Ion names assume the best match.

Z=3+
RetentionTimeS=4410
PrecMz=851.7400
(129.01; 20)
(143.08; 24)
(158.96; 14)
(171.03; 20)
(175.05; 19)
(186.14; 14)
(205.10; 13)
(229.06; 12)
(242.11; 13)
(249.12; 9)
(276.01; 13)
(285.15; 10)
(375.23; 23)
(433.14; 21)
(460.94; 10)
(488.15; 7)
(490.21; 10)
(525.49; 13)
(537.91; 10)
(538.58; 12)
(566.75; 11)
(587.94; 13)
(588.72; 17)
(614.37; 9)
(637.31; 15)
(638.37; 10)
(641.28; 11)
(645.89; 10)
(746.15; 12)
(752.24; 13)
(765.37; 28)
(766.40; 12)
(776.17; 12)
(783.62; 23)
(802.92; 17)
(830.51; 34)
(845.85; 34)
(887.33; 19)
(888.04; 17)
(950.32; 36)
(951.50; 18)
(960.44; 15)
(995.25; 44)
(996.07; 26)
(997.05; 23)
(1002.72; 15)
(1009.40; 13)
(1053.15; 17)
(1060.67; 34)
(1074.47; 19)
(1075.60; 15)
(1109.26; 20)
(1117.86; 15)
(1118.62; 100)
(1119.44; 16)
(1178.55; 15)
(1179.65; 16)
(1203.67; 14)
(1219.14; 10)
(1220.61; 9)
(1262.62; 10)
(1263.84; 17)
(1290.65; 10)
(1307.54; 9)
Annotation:
y17++: 995.25
y8: 950.32
b15++: 830.51
y18++: 1060.67
y6: 765.37
y20+++: 783.62
y3: 375.23
b4: 433.14
y1: 175.05
y15++: 887.33
y8 M+1: 951.50
y5: 637.31
y19++: 1117.86
y10: 1178.55
y2: 276.01
b2: 205.10
b13++: 752.24
y6 M+1: 766.40
b10++: 566.75
y4: 490.21
y11: 1307.54
b11-H2O++: 614.37
Match: FGIDMNTDHTLEEVGKQFDVTR as its M+1 isotope (leaning); or FGIDMNTDHTLEEVGKQ(+0.98)FDVTR (doubtful)

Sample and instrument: Digestion: trypsin. Data were collected with HCD fragmentation on Orbitrap Fusion. Expect fragment mass errors of up to 0.5 m/z.